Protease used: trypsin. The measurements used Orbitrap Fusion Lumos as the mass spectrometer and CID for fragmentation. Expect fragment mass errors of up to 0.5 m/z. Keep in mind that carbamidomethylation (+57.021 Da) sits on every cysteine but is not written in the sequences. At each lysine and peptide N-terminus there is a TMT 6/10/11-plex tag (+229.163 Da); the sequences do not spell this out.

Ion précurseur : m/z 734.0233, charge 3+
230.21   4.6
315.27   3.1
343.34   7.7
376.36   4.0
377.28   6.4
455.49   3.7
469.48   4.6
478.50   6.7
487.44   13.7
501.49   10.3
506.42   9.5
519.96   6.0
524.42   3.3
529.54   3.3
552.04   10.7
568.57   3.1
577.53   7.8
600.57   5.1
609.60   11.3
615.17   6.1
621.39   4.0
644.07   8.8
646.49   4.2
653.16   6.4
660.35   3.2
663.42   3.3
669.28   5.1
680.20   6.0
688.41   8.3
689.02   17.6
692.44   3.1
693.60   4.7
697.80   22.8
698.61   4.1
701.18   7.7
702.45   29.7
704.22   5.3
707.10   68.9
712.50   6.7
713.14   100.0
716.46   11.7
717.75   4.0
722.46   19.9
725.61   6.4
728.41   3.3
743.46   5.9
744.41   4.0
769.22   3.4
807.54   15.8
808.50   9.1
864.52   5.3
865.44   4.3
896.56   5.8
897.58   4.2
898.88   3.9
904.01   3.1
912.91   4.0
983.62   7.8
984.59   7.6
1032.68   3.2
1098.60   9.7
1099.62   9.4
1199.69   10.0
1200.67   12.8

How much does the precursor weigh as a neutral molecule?
From (m/z − 1.00728) × 3 we get 2199.048 Da.

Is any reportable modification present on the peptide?
Yes. The peptide carries the following: oxidation on M3.

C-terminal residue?
Arginine, R.

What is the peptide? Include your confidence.
1. FPM(+15.99)ADGHTDSYSTSAVLR - firm, 99%

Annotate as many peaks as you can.
646.49 y6, 896.56 y8, 1098.60 y10, 1199.69 y11, 697.80 y13++, 377.28 b1, 621.39 b3, 692.44 b4, 807.54 b5, 864.52 b6, 501.49 b7++, 552.04 b8++, 609.60 b9++, 716.46 y7-NH3, 688.41 y13-H2O++, 644.07 b10-H2O++, 808.50 b5 iso1, 897.58 y8 iso1

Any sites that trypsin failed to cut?
The peptide contains none.

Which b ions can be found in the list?
b1, b3, b4, b5, b6, b7, b8 and b9.

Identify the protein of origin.
Liprin-alpha-1 (PPFIA1, Q13136), residues 536 to 553.